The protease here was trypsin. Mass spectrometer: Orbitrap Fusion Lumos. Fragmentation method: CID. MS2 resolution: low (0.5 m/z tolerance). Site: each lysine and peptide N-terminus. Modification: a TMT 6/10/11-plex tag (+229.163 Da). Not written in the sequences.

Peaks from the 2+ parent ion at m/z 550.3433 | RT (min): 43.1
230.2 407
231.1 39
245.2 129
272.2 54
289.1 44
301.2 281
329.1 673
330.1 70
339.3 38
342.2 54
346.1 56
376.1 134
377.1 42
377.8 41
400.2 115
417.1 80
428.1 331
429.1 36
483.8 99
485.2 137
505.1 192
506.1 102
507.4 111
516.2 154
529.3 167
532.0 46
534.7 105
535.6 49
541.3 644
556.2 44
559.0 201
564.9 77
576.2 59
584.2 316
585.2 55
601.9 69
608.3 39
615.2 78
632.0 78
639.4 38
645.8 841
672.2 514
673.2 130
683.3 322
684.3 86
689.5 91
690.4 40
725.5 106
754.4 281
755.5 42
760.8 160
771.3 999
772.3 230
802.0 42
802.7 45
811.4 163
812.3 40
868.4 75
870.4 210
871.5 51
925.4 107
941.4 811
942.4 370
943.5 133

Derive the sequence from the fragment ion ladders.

Neutral mass 1098.672 Da (precursor m/z 550.3433, 2+).

y series, C-terminal end first, starting from the mass of water plus a proton (19.018):
y? 289.1: +270.1 = tentatively N + R, order unknown
y? 346.1: +57.0 = G
y? 417.1: +71.0 = A
y? 516.2: +99.1 = V
y? 615.2: +99.0 = V
y? 672.2: +57.0 = G
y? 771.3: +99.1 = V
The gap from the last y ion to the whole peptide (MH+) is 328.4, which corresponds to V with the terminal +229.16

b fragments, read from the N-terminus, starting with one proton (1.007):
b1 329.1: +328.1 = V with the terminal +229.16
b2 428.1: +99.0 = V
b3 485.2: +57.1 = G
b4 584.2: +99.0 = V
b5 683.3: +99.1 = V
b6 754.4: +71.1 = A
b7 811.4: +57.0 = G
b8 868.4: +57.0 = G
b9 925.4: +57.0 = G
Going from the last b ion to the whole peptide (MH+ minus water): 156.3 = R

The spectrum is assigned to VVGVVAGGGR, calculated mass 1098.671 Da.

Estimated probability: 99%
Fragment matches:
* 289.1 = y3
* 301.2 = a1
* 329.1 = b1
* 346.1 = y4
* 400.2 = a2
* 417.1 = y5
* 428.1 = b2
* 429.1 = b2+i
* 485.2 = b3
* 516.2 = y6
* 541.3 = precursor-H2O^2
* 556.2 = a4
* 584.2 = b4
* 585.2 = b4+i
* 615.2 = y7
* 672.2 = y8
* 673.2 = y8+i
* 683.3 = b5
* 684.3 = b5+i
* 754.4 = b6
* 755.5 = b6+i
* 771.3 = y9
* 772.3 = y9+i
* 811.4 = b7
* 812.3 = b7+i
* 868.4 = b8
* 925.4 = b9